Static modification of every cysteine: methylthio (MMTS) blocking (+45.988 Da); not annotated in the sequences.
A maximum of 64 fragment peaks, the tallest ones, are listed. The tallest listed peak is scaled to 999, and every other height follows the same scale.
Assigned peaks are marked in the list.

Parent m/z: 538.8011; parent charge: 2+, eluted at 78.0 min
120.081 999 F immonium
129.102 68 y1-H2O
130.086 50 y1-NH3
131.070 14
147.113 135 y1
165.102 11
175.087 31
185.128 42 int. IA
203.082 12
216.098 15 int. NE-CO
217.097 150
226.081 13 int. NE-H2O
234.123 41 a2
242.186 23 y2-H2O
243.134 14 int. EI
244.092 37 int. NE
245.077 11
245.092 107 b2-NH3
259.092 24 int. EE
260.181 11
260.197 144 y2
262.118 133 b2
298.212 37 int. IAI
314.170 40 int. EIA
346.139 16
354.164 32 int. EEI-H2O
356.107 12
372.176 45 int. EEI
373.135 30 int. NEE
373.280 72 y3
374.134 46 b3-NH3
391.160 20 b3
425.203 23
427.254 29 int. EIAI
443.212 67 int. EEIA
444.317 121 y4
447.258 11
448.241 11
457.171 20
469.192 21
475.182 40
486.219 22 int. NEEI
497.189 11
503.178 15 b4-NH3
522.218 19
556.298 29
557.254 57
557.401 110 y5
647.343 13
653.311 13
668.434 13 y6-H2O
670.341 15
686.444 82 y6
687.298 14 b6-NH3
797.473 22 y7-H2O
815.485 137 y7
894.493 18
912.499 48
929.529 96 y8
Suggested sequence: FNEEIAILK (0.99)
Modifications: none
Formula: C50H81N11O15
Calculated monoisotopic mass: 1075.5914 Da
Precursor mass error: -3.4 ppm
Share of listed intensity explained: 82%
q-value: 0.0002
Protein's organism: Marchantia polymorpha
Precursor neutral mass: 1075.588 Da
Residues whose order the peaks leave open: none

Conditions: Species of origin: Marchantia polymorpha. The peptides result from digestion with trypsin. Acquisition: HCD on Orbitrap Exploris 480.